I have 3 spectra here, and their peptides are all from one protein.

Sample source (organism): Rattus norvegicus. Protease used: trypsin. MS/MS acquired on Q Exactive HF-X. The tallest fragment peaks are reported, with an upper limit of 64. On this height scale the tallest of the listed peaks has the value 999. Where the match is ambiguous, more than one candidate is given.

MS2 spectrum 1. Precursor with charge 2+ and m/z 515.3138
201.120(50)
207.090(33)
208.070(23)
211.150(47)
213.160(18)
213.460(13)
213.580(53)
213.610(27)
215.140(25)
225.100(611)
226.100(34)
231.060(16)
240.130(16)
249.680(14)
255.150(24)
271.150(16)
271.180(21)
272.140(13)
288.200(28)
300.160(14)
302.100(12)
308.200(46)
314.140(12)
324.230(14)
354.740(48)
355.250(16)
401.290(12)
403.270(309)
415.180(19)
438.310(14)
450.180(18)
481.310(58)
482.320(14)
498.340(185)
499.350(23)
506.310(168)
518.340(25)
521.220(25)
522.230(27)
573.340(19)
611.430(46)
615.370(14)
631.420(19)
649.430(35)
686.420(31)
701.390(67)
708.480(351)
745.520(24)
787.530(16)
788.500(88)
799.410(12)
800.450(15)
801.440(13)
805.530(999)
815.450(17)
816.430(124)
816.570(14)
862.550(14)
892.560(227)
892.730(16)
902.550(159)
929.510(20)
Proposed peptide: HSPPLPILR [0.99]
Interpreted peaks:
- 207.090: b2-H2O
- 225.100: b2
- 271.180: y2-NH3
- 288.200: y2
- 308.200: PPL internal
- 324.230: LPI internal
- 354.740: y6++
- 401.290: y3
- 403.270: y7++
- 481.310: y4-NH3
- 498.340: y4
- 506.310: p-H2O++
- 611.430: y5
- 631.420: PPLPIL internal
- 708.480: y6
- 788.500: y7-NH3
- 805.530: y7
- 892.560: y8

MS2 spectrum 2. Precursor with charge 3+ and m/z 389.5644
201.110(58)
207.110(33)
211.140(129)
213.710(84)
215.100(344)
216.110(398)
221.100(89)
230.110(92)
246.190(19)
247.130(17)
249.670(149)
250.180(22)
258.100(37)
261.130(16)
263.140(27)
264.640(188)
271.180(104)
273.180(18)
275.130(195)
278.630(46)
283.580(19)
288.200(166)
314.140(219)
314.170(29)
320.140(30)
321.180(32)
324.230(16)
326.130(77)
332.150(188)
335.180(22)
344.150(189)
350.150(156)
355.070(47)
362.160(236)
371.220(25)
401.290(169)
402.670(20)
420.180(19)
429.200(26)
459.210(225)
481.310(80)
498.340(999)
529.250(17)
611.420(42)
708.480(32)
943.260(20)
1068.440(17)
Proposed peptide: HHSPPLPILR [0.99]
Interpreted peaks:
- 221.100: b4-H2O++
- 230.110: b4++
- 247.130: a2
- 249.670: y4++
- 271.180: y2-NH3
- 275.130: b2
- 278.630: b5++
- 288.200: y2
- 324.230: LPI internal
- 335.180: b6++
- 344.150: b3-H2O
- 362.160: b3
- 401.290: y3
- 459.210: b4
- 481.310: y4-NH3
- 498.340: y4
- 611.420: y5
- 708.480: y6

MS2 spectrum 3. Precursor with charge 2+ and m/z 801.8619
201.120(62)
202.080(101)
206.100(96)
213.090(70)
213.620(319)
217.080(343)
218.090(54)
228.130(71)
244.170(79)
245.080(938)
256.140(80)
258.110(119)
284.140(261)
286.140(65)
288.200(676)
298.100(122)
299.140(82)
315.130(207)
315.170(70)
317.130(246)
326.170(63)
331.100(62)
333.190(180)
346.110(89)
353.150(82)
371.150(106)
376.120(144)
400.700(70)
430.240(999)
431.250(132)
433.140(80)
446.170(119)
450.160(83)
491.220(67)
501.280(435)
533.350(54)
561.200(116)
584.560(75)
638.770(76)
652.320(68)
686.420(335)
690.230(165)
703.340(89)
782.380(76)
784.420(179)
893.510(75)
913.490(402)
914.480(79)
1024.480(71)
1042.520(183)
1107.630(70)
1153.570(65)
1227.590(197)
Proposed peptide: DEMGQEIPSDAPWK [0.99]
Interpreted peaks:
- 217.080: a2
- 245.080: b2
- 258.110: QE internal
- 284.140: PW internal
- 315.130: GQE internal
- 317.130: MGQ internal
- 333.190: y2
- 376.120: b3
- 400.700: y7++
- 430.240: y3
- 433.140: b4
- 446.170: EMGQ internal
- 501.280: y4
- 561.200: b5
- 690.230: b6
- 703.340: y6
- 782.380: y7-H2O
- 913.490: y8
- 1042.520: y9
- 1153.570: y10-NH3
- 1227.590: y11

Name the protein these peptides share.
Amine oxidase [flavin-containing] B (Maob, P19643).

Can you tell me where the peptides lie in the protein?
DEMGQEIPSDAPWK (123-136), HHSPPLPILR (273-282), HSPPLPILR (274-282).

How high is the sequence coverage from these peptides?
They cover 24 of 520 residues (5%).